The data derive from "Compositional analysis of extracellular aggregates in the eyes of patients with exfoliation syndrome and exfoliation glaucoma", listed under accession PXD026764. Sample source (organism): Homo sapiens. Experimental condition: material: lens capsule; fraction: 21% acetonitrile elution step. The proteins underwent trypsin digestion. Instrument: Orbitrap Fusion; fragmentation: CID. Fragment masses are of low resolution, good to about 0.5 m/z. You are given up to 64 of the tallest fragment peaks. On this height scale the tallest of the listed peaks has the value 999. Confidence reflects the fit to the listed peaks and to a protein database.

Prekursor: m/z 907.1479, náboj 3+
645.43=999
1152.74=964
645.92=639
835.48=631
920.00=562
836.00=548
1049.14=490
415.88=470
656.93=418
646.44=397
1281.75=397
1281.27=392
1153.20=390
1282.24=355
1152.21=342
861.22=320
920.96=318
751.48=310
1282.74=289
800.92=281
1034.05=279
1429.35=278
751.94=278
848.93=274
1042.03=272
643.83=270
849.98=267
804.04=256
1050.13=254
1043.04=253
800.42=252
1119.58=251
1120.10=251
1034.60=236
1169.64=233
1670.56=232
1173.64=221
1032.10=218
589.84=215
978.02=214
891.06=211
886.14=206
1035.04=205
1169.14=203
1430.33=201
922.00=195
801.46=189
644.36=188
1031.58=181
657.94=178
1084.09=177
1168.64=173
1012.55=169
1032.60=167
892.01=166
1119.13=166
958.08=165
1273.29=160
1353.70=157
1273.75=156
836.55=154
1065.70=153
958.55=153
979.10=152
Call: (+229.16)-ADLQFSSAPAPDTLK(+229.16)ESQ(+0.98)AQR (leaning); else (+229.16)-ADLQFSSAPAPDTLK(+229.16)ESQAQ(+0.98)R (doubtful)
The doubt is over which residue is modified.
Protein match: Collagen alpha-4(IV) chain (COL4A4, P53420); Protein positions: 1657-1677; Precursor neutral mass: 2718.422 Da
What each peak is, taking the likeliest candidate:
645.43=999 ?
1152.74=964 y19++
645.92=639 y9++
835.48=631 y13++
920.00=562 ?
836.00=548 ?
1049.14=490 b8
415.88=470 b2
656.93=418 b4
646.44=397 ?
1281.75=397 ?
1281.27=392 ?
1153.20=390 ?
1282.24=355 ?
1152.21=342 ?
861.22=320 ?
920.96=318 ?
751.48=310 y11++
1282.74=289 ?
800.92=281 ?
1034.05=279 ?
1429.35=278 b12
751.94=278 ?
848.93=274 ?
1042.03=272 ?
643.83=270 ?
849.98=267 ?
804.04=256 b5
1050.13=254 b8 M+1
1043.04=253 ?
800.42=252 ?
1119.58=251 ?
1120.10=251 ?
1034.60=236 ?
1169.64=233 ?
1670.56=232 y13
1173.64=221 b18++
1032.10=218 y17++ or b8-NH3
589.84=215 y5
978.02=214 b7
891.06=211 b6
886.14=206 ?
1035.04=205 ?
1169.14=203 ?
1430.33=201 b12 M+1
922.00=195 ?
801.46=189 ?
644.36=188 ?
1031.58=181 ?
657.94=178 b4 M+1
1084.09=177 ?
1168.64=173 ?
1012.55=169 ?
1032.60=167 ?
892.01=166 ?
1119.13=166 ?
958.08=165 y16++
1273.29=160 b20++ or y9-NH3
1353.70=157 ?
1273.75=156 ?
836.55=154 ?
1065.70=153 b16++
958.55=153 ?
979.10=152 b7 M+1